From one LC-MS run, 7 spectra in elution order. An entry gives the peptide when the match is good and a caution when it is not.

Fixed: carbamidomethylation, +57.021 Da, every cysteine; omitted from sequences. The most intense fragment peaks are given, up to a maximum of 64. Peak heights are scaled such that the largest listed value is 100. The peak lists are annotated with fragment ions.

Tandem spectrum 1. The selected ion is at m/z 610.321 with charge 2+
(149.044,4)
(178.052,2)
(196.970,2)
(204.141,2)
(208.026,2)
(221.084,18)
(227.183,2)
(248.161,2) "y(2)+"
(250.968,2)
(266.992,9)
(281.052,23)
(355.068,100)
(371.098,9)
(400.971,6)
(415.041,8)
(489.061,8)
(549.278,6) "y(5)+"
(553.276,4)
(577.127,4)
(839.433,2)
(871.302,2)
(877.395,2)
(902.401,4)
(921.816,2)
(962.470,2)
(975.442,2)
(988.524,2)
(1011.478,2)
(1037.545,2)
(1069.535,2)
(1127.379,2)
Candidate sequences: {"IWKQDETATK": "toss-up"}

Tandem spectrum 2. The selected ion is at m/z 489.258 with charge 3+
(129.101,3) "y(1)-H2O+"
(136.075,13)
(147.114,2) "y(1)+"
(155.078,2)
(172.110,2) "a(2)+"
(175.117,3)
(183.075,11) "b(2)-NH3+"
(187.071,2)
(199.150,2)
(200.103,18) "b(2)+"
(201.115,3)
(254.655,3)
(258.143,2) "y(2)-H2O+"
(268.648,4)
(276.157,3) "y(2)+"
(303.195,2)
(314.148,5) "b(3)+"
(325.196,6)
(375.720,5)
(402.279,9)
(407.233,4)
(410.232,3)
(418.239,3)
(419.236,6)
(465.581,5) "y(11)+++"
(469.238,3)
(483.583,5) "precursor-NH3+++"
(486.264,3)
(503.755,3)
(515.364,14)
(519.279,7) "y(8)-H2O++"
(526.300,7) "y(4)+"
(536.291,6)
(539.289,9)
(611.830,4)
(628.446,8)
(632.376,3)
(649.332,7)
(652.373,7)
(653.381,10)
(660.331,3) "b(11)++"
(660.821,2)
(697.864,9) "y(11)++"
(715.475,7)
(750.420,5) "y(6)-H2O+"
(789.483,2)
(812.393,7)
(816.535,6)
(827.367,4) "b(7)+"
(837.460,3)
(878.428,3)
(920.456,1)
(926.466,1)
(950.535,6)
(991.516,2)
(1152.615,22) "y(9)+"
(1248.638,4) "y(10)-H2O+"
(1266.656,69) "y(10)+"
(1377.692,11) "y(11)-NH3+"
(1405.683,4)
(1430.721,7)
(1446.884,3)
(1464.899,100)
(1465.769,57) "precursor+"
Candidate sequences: {"AQNPMRELHIEK": "very likely"}
Formula: C62H104N20O19S
Calculated mass: 1464.7507 Da
Stretches of unproven order: P4-E7, H9-I10
Probably mixed in: RIHELTSLIVKR (3+), giving y(4)+ 515.364, b(4)+ 536.291, y(7)+ 816.535, b(7)+ 837.460

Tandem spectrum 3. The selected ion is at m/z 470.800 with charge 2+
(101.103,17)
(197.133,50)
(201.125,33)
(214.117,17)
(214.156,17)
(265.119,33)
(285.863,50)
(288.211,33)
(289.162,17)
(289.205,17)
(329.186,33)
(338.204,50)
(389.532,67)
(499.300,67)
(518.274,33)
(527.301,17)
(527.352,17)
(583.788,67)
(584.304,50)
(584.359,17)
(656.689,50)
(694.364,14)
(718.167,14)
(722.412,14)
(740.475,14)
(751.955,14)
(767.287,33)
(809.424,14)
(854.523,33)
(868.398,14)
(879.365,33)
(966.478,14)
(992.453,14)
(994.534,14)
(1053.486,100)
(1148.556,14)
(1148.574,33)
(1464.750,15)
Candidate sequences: unassigned

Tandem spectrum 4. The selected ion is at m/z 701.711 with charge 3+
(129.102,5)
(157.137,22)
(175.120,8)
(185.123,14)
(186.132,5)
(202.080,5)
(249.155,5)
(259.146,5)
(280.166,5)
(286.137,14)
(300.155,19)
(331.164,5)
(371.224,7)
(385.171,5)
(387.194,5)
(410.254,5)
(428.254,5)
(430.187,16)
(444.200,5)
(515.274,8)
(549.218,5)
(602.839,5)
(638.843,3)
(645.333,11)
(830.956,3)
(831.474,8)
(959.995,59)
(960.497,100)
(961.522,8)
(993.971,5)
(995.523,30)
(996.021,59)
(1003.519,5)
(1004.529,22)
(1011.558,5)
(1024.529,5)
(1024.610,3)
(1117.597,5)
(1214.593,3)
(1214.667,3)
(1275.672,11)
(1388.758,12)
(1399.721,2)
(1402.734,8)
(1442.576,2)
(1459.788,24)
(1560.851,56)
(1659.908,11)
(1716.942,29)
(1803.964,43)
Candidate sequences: no confident match

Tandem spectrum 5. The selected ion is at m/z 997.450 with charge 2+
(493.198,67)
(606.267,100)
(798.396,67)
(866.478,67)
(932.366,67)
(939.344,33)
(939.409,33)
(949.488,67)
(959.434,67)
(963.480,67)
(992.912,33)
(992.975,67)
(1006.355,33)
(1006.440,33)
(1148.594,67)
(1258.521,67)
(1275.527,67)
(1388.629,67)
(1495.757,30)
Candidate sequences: unidentified

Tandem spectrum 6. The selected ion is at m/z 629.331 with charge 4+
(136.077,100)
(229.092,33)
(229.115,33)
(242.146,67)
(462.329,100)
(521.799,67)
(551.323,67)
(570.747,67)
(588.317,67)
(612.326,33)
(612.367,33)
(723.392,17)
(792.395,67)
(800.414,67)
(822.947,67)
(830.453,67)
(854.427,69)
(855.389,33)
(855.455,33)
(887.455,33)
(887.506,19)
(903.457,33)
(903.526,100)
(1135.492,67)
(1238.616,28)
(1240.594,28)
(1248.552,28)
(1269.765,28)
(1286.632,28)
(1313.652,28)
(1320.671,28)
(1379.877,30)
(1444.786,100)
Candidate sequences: unknown

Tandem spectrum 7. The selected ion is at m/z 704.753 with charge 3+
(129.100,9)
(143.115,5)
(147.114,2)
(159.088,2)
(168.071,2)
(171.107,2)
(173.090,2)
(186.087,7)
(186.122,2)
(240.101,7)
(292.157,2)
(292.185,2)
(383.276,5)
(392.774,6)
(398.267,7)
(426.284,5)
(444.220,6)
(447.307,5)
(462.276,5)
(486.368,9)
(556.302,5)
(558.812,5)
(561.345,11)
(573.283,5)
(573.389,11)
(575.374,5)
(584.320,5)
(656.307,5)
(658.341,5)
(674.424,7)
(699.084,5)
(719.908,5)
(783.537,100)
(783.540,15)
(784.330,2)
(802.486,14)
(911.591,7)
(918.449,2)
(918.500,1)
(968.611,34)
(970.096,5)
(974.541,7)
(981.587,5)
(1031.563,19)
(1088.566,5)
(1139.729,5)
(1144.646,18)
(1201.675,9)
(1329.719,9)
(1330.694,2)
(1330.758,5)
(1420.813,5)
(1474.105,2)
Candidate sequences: not identified

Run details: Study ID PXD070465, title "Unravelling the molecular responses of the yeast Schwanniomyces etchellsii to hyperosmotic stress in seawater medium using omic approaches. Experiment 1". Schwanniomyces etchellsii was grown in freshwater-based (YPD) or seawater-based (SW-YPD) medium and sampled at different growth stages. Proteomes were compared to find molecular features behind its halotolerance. Conditions of this sample: organism: Schwanniomyces etchellsii; strain: CECT 11406; material: yeast cells. For digestion, trypsin was used. These spectra were measured on TripleTOF 6600+.